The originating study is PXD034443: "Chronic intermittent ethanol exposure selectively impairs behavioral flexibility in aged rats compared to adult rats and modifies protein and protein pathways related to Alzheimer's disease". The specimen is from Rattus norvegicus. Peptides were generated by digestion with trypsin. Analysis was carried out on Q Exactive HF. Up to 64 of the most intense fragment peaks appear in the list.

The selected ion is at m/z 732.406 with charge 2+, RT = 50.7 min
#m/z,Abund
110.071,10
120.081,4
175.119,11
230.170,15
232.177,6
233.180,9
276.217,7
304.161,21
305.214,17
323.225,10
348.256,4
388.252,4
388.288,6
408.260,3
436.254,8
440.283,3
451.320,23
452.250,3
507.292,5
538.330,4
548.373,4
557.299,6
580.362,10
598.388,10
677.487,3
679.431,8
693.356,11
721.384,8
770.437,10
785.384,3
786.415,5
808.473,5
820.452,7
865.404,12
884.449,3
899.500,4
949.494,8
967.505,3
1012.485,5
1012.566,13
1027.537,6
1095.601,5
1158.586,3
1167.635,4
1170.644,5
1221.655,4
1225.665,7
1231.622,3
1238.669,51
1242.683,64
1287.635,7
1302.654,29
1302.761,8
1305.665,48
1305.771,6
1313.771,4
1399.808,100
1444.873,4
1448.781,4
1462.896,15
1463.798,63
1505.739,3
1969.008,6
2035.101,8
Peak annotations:
1463.80	precursor
451.32	y1
305.21	intact tag
1012.57	y6
580.36	y2
721.38	b4-CH4SO
949.49	b6-CH4SO
679.43	y3
820.45	b5-CH4SO
808.47	y4
120.08	immonium F
785.38	b4
884.45	b5
452.25	b1
Top candidate: [TMTpro]-M[Oxidation]GFEVEK[TMTpro] (0.90)
Molecular formula: C53[13C]14H108N10[15N]4O19S; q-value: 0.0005; Organism: Rattus norvegicus; Stretches of unproven order: G2-F3